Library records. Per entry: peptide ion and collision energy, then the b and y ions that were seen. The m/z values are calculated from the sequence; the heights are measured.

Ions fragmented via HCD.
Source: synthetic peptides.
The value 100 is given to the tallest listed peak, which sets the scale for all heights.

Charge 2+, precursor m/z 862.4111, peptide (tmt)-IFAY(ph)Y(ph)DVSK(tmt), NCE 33
(343.254 100) "b(1)"
(376.276 37) "y(1)"
(463.308 36) "y(2)"
(490.323 41) "b(2)"
(561.360 22) "b(3)"
(562.376 51) "y(3)"
(617.753 2) "y(7)++"
(677.403 7) "y(4)"
(691.288 4) "y(8)++"
(920.433 7) "y(5)"
(1047.419 3) "b(5)"
(1162.446 24) "b(6)"
(1163.462 17) "y(6)"
(1234.500 13) "y(7)"
(1261.515 8) "b(7)"
(1348.547 2) "b(8)"
(1381.568 30) "y(8)"

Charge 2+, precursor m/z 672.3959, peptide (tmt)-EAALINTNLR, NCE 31
(175.119 45) "y(1)"
(288.203 10) "y(2)"
(359.213 45) "b(1)"
(402.246 11) "y(3)"
(430.250 33) "b(2)"
(501.287 51) "b(3)"
(503.294 8) "y(4)"
(614.371 91) "b(4)"
(617.337 21) "y(5)"
(727.455 76) "b(5)"
(730.421 26) "y(6)"
(841.498 43) "b(6)"
(843.505 27) "y(7)"
(914.542 42) "y(8)"
(942.546 26) "b(7)"
(985.579 100) "y(9)"
(1056.589 33) "b(8)"
(1169.673 28) "b(9)"

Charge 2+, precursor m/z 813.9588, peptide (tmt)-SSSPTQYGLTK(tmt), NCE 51
(317.202 100) "b(1)"
(376.276 31) "y(1)"
(404.234 90) "b(2)"
(477.323 34) "y(2)"
(491.266 88) "b(3)"
(588.319 2) "b(4)"
(590.407 7) "y(3)"
(647.429 16) "y(4)"
(689.367 21) "b(5)"
(810.492 7) "y(5)"
(817.425 18) "b(6)"
(980.489 3) "b(7)"
(1037.510 2) "b(8)"

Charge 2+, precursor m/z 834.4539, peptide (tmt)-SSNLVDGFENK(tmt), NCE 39
(317.202 44) "b(1)"
(376.276 45) "y(1)"
(404.234 29) "b(2)"
(490.319 51) "y(2)"
(518.277 87) "b(3)"
(519.277 16) "y(7)++"
(619.361 26) "y(3)"
(631.361 73) "b(4)"
(730.430 40) "b(5)"
(766.430 10) "y(4)"
(823.451 100) "y(5)"
(845.457 100) "b(6)"
(902.478 15) "b(7)"
(938.478 36) "y(6)"
(1037.547 17) "y(7)"
(1049.547 10) "b(8)"
(1150.631 9) "y(8)"
(1178.589 12) "b(9)"
(1264.673 5) "y(9)"
(1292.632 6) "b(10)"
(1351.706 5) "y(10)"

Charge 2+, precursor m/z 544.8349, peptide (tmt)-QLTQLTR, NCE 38
(175.119 100) "y(1)"
(276.167 6) "y(2)"
(358.229 41) "b(1)"
(389.251 3) "y(3)"
(471.313 27) "b(2)"
(572.361 22) "b(3)"
(618.357 14) "y(5)"
(700.419 48) "b(4)"
(731.441 26) "y(6)"
(813.503 21) "b(5)"

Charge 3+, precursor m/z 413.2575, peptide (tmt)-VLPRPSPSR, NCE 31
(175.119 41) "y(1)"
(180.106 2) "y(3)++"
(262.151 2) "y(2)"
(272.148 14) "y(5)++"
(329.239 28) "b(1)"
(348.242 58) "b(4)++"
(359.204 20) "y(3)"
(396.768 2) "b(5)++"
(398.725 9) "y(7)++"
(440.284 30) "b(6)++"
(442.323 68) "b(2)"
(446.236 13) "y(4)"
(455.267 13) "y(8)++"
(488.811 1) "b(7)++"
(532.327 33) "b(8)++"
(543.289 100) "y(5)"

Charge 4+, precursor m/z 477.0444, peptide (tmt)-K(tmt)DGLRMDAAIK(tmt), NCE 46
(294.218 5) "b(1)++"
(343.559 12) "b(5)+++"
(351.731 41) "b(2)++"
(376.276 100) "y(1)"
(380.242 27) "b(3)++"
(425.581 39) "b(7)+++"
(436.784 17) "b(4)++"
(449.260 4) "b(8)+++"
(472.939 3) "b(9)+++"
(489.360 33) "y(2)"
(514.834 3) "b(5)++"
(517.305 3) "y(7)++"
(560.397 19) "y(3)"
(580.355 3) "b(6)++"
(587.428 4) "b(1)"
(602.358 14) "y(9)++"
(631.434 23) "y(4)"
(637.868 36) "b(7)++"
(673.387 11) "b(8)++"
(702.455 10) "b(2)"
(708.905 5) "b(9)++"
(746.461 5) "y(5)"
(877.501 4) "y(6)"

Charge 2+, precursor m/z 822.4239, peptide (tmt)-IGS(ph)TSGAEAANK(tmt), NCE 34
(343.254 87) "b(1)"
(376.276 100) "y(1)"
(400.276 57) "b(2)"
(490.319 61) "y(2)"
(561.356 58) "y(3)"
(632.393 70) "y(4)"
(761.435 31) "y(5)"
(832.473 12) "y(6)"
(889.494 34) "y(7)"
(976.526 28) "y(8)"
(1077.574 35) "y(9)"

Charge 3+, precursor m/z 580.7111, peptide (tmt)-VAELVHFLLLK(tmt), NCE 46
(329.239 19) "b(1)"
(376.276 47) "y(1)"
(400.276 18) "b(2)"
(439.768 18) "b(6)++"
(489.360 36) "y(2)"
(513.303 2) "b(7)++"
(529.318 100) "b(3)"
(602.444 23) "y(3)"
(642.402 89) "b(4)"
(715.528 14) "y(4)"
(741.471 57) "b(5)"
(862.596 5) "y(5)"
(878.530 1) "b(6)"

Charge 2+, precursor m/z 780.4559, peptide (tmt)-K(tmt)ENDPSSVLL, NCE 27
(245.186 4) "y(2)"
(565.316 5) "b(6)++"
(608.832 17) "b(7)++"
(615.371 11) "y(6)"
(658.367 74) "b(8)++"
(714.909 100) "b(9)++"
(716.471 1) "b(2)"
(945.541 12) "b(4)"
(1315.726 1) "b(8)"

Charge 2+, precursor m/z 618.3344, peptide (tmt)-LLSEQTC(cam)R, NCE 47
(175.119 79) "y(1)"
(335.150 22) "y(2)"
(343.254 100) "b(1)"
(436.197 11) "y(3)"
(456.338 63) "b(2)"
(543.370 50) "b(3)"
(564.256 22) "y(4)"
(672.413 40) "b(4)"
(693.298 6) "y(5)"
(780.331 13) "y(6)"
(800.472 11) "b(5)"
(893.415 11) "y(7)"